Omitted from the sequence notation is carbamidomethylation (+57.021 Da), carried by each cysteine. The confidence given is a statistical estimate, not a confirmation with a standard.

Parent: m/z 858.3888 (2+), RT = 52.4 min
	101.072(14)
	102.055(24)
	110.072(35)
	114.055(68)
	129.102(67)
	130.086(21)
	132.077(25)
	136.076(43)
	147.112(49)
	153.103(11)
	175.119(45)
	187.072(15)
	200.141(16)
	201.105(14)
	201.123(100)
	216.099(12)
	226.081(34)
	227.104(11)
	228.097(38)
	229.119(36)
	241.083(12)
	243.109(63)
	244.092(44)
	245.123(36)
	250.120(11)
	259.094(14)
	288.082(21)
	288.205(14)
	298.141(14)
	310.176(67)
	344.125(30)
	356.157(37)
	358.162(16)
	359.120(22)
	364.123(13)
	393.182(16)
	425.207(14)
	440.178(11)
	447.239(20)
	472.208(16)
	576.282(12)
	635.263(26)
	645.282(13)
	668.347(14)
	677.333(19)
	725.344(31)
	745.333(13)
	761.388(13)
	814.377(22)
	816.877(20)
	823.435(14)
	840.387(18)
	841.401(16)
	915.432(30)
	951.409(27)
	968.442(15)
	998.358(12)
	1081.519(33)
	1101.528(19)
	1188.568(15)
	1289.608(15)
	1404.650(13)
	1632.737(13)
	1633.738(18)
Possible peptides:
- DIENYIQDGKDDYK (prob. 99%)
PTMs: none | Calculated mass: 1714.7686 Da | Precursor error: -3.2 ppm | Share of listed intensity explained: 38% | Source protein: DNA repair protein RAD50 (RAD50, Q92878) | Protein's organism: Homo sapiens
Assignments: 101.072 Imm-Q; 102.055 Imm-E; 129.102 y1-H2O; 130.086 y1-NH3; 136.076 Imm-Y; 147.112 y1; 201.123 a2; 229.119 b2; 310.176 y2; 358.162 b3; 425.207 y3; 472.208 b4; 635.263 b5; 725.344 y6; 840.387 y7; 951.409 y8-NH3; 968.442 y8; 1081.519 y9

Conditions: Organism(s): Homo sapiens. Experimental condition: strain: VCaP; material: prostate cancer cell line. The protease here was trypsin. Spectra were recorded on Q Exactive Plus using HCD fragmentation.